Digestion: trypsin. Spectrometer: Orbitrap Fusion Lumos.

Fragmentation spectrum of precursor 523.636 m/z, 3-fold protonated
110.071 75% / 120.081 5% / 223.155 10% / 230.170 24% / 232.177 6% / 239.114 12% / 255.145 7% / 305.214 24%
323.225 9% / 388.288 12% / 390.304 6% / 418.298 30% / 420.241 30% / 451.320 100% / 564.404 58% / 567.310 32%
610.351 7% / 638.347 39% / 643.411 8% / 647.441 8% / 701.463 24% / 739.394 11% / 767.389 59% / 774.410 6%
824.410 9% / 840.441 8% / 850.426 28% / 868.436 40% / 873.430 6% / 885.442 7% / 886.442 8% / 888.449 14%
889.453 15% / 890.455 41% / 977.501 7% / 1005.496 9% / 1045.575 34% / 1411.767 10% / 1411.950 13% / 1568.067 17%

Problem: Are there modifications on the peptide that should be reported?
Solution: Yes. Reportable: a TMTpro tag on the N-terminus and a TMTpro tag on K8.

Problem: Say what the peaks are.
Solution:
m/z 110.071: H immonium
m/z 120.081: F immonium
m/z 239.114: internal-TH
m/z 305.214: intact tag
m/z 420.241: b1
m/z 451.320: y1
m/z 564.404: y2
m/z 567.310: b2
m/z 610.351: a3
m/z 638.347: b3
m/z 701.463: y3
m/z 739.394: a4
m/z 767.389: b4
m/z 840.441: a5
m/z 850.426: b5-18
m/z 868.436: b5
m/z 977.501: a6
m/z 1005.496: b6

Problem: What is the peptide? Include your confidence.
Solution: (tmtpro)-DFAETHIK(tmtpro) - 99%

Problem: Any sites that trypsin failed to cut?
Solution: No missed sites.

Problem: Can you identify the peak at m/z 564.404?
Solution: Ion y2 is the peak at m/z 564.404: the last 2 residues (IK), charge 1+.

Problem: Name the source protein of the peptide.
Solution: Leucine-rich PPR motif-containing protein, mitochondrial (Lrpprc, Q6PB66), residues 1090 to 1097.